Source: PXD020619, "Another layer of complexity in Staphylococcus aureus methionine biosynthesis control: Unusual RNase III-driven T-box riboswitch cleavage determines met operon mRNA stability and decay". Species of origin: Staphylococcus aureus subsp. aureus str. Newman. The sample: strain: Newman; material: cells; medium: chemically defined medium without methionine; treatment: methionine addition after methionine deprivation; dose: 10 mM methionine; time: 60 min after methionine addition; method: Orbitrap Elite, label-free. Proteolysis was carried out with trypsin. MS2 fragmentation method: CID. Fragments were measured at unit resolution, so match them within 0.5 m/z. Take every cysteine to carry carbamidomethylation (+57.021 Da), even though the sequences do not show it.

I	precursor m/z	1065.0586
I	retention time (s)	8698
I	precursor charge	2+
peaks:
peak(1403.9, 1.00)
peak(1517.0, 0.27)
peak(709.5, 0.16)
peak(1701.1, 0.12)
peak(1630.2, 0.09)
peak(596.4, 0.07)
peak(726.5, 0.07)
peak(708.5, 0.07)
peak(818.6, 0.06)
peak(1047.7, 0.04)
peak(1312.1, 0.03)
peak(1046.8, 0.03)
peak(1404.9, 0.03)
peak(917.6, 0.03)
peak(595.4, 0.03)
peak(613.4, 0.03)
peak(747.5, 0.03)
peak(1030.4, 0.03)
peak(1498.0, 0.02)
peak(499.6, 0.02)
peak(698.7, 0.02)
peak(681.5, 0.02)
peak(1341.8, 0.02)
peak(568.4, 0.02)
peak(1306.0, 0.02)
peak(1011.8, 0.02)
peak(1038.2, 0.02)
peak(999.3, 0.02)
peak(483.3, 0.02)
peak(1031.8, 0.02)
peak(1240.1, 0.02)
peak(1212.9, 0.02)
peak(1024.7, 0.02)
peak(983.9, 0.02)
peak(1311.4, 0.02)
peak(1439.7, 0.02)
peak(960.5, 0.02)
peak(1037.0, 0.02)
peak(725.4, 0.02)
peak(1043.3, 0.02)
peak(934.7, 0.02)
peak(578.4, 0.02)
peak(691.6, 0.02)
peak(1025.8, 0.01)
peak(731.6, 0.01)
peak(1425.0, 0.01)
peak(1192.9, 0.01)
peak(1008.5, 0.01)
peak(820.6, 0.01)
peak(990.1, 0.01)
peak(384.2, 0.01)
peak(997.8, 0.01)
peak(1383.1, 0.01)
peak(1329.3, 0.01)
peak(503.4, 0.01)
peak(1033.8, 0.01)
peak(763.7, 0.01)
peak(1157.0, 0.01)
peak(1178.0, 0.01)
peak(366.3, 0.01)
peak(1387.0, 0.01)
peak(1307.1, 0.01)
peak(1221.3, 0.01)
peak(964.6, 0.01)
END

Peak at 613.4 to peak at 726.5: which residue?
With a residue mass of 113.1, leucine or isoleucine (L/I) matches the gap of 113.1.

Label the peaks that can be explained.
503.4 y4, 747.5 y6, 818.6 y7, 917.6 y8, 1403.9 y12, 1517.0 y13, 1630.2 y14, 1701.1 y15, 613.4 b7, 726.5 b8, 1312.1 b13, 1498.0 b15, 999.3 y19-H2O 2+, 595.4 b7-H2O, 596.4 b7-NH3, 708.5 b8-H2O, 709.5 b8-NH3, 698.7 a8, 1404.9 y12 M+1

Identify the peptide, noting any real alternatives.
#1 NSGGIALLPEFIVADELENK: 99%

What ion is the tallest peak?
You are looking at y12 at m/z 1403.9, which corresponds to the last 12 residues (PEFIVADELENK), charge 1+.

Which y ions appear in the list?
y4, y6, y7, y8, y12, y13, y14 and y15.

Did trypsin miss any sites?
Count: 0.